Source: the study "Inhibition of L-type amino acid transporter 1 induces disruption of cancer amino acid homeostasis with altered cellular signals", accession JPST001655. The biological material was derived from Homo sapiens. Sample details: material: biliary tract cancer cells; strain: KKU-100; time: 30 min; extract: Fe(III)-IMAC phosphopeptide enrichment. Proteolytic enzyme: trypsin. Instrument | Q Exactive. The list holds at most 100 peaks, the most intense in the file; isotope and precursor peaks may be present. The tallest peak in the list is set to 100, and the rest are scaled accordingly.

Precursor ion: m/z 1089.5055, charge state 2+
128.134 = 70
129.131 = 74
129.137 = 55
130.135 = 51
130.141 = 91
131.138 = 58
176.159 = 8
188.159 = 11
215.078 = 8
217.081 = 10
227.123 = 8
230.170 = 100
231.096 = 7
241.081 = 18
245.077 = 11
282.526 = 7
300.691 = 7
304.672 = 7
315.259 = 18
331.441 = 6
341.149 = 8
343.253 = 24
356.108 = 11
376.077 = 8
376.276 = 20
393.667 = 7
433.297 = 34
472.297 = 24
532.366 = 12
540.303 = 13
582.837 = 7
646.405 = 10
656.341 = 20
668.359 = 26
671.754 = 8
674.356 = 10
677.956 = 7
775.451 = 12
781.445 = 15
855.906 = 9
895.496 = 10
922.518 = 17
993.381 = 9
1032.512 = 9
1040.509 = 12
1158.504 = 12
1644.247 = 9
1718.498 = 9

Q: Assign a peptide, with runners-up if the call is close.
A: (+229.16)-IES(+79.97)DEEEDFENVGK(+229.16)
Posterior probability: 0.90

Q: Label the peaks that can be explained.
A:
ion	m/z
reporter	128.134
reporter	129.131
reporter	129.137
reporter	130.135
reporter	130.141
reporter	131.138
tag ion	230.170
a1	315.259
b1	343.253
y1	376.276
y2	433.297
b2	472.297
y3	532.366
y4	646.405
b4-H3PO4	656.341
y5	775.451
y6	922.518
prec-H3PO4(2+)	1040.509
b8-H3PO4	1158.504